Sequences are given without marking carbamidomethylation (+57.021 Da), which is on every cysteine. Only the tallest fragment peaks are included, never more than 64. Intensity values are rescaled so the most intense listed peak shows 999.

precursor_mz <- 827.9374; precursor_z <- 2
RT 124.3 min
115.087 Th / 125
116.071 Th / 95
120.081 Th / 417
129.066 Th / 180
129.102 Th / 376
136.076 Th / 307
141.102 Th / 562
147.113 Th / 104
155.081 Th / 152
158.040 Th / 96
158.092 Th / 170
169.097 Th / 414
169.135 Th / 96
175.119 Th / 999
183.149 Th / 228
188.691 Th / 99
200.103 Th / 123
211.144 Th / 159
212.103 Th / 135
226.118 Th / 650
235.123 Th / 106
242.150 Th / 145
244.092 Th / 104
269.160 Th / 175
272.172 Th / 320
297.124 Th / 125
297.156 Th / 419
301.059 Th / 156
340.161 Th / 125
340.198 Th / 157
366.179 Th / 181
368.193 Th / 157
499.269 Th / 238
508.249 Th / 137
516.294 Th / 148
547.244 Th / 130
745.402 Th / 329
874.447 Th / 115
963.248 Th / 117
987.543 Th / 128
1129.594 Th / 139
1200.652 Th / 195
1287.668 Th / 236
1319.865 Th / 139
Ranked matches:
1) PAGAASAAALEGATPLMR (confident, 99%)
Mods: none
Calculated mass: 1653.8508 Da
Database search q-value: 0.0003
Protein match: Uncharacterized protein (CHLRE_04g215250v5, A0A2K3DTS5)
Position in protein: 789-806
Measured neutral mass: 1653.860 Da
Marked peaks: 175.119: y1; 516.294: y4; 745.402: y7; 874.447: y8; 987.543: y9; 1129.594: y11; 1200.652: y12; 1287.668: y13; 169.097: b2; 226.118: b3; 297.156: b4; 368.193: b5; 158.092: y1-NH3; 499.269: y4-NH3; 508.249: b7-H2O; 141.102: a2; 269.160: a4; 340.198: a5; 129.066: int AG; 183.149: int PL-CO; 200.103: int AGA; 211.144: int PL

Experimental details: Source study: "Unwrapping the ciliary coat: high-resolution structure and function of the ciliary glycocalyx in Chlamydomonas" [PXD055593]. The biological source of the sample is Chlamydomonas reinhardtii. Sample details: strain: M32; genotype: wild type; material: isolated cilia. The sample was digested using trypsin. The spectra come from Q Exactive HF, and fragmentation was by HCD.